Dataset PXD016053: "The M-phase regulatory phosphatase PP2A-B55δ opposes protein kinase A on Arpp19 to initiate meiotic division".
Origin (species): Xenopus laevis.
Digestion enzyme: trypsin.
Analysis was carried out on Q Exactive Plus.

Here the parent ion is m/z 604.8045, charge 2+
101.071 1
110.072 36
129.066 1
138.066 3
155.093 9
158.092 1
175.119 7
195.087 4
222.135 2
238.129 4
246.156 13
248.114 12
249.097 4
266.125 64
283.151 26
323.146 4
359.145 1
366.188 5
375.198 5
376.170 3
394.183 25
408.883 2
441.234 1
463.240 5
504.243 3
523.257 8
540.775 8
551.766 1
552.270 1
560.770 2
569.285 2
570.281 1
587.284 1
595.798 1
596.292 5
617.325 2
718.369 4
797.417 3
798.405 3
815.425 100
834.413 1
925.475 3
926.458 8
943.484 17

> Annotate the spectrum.
a2 at 101.071 | imm(H) at 110.072 | b2 at 129.066 | y1-17 at 158.092 | y1 at 175.119 | internal GH at 195.087 | a3 at 238.129 | y2 at 246.156 | b3-18 at 248.114 | b3 at 266.125 | internal GHQ at 323.146 | a4 at 366.188 | y3 at 375.198 | b4-18 at 376.170 | b4 at 394.183 | internal PTLE at 441.234 | y8-18(2+) at 463.240 | y4 at 504.243 | y9(2+) at 540.775 | y10-17(2+) at 560.770 | y10(2+) at 569.285 | precursor-18(2+) at 595.798 | precursor-17(2+) at 596.292 | y5 at 617.325 | y6 at 718.369 | y7-18 at 797.417 | y7-17 at 798.405 | y7 at 815.425 | b8 at 834.413 | y8-18 at 925.475 | y8-17 at 926.458 | y8 at 943.484

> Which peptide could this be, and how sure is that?
1. AGHQPTLEEAR (confidence 0.99)

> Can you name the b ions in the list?
b2, b3, b4 and b8.